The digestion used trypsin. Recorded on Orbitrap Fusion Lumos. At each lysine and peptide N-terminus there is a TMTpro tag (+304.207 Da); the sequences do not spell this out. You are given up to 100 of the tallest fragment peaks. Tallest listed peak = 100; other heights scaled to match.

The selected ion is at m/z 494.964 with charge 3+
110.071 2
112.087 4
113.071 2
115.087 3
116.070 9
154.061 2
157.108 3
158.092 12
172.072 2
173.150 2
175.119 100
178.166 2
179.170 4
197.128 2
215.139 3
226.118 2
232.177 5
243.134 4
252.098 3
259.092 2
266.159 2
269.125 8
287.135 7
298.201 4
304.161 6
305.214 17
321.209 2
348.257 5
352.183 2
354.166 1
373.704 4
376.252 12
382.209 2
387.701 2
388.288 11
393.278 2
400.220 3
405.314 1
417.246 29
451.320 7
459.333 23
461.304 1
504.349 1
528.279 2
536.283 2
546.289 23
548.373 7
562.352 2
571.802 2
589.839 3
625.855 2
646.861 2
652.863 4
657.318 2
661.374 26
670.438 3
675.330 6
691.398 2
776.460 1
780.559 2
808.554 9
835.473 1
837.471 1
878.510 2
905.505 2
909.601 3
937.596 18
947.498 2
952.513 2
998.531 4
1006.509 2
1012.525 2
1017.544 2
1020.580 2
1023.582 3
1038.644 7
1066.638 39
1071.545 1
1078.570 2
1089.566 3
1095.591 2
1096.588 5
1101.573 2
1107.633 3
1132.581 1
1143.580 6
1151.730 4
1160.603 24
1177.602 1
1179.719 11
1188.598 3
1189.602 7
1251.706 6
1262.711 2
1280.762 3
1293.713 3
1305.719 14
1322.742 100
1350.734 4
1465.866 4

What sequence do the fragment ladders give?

A precursor at m/z 494.964 with charge 3+ means a neutral mass of 1481.870 Da.

Here is the y series, read from the C-terminus and starting from water plus a proton (19.018):
y1 175.119: +156.101 = R
y2 304.161: +129.042 = E
y3 417.246: +113.085 = L/I
y4 546.289: +129.043 = E
y5 675.330: +129.041 = E
y6 1107.633: +432.303 = K(+304.21)
What remains between the final y ion and the whole peptide (MH+)? 375.24 = A with the terminal +304.21

In the b series, reading runs from the N-terminus and begins at a proton (1.007):
b1 376.252: +375.245 = A with the terminal +304.21
b2 808.554: +432.302 = K(+304.21)
b3 937.596: +129.042 = E
b4 1066.638: +129.042 = E
b5 1179.719: +113.081 = L/I
From the last b ion up to MH+ less water: 285.15 = a gap (could be E + R, or V + W, in either order)

AKEELER, calculated mass 1481.870 Da, is the peptide that was matched. The ladders do not distinguish L from I.

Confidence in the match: firm, 99%
Fragment assignments: y1 +R = 175.12 | y2 +E = 304.16 | y3 +L = 417.25 | y4 +E = 546.29 | y5 +E = 675.33 | y6 +K = 1107.63 | b1 +A = 376.25 | b2 +K = 808.55 | b3 +E = 937.60 | b4 +E = 1066.64 | b5 +L = 1179.72 | y1-H2O = 157.11 | y1-NH3 = 158.09 | y2-NH3 = 287.14 | y3-NH3 = 400.22 | y4-H2O = 528.28 | y5-H2O = 657.32 | a1 = 348.26 | a2 = 780.56 | a3 = 909.60 | a4 = 1038.64 | a5 = 1151.73 | EL-CO internal = 215.14 | EL internal = 243.13 | EE internal = 259.09 | KE internal = 562.35 | KEE internal = 691.40 | imm. R-NH3 = 112.09 | intact tag = 305.21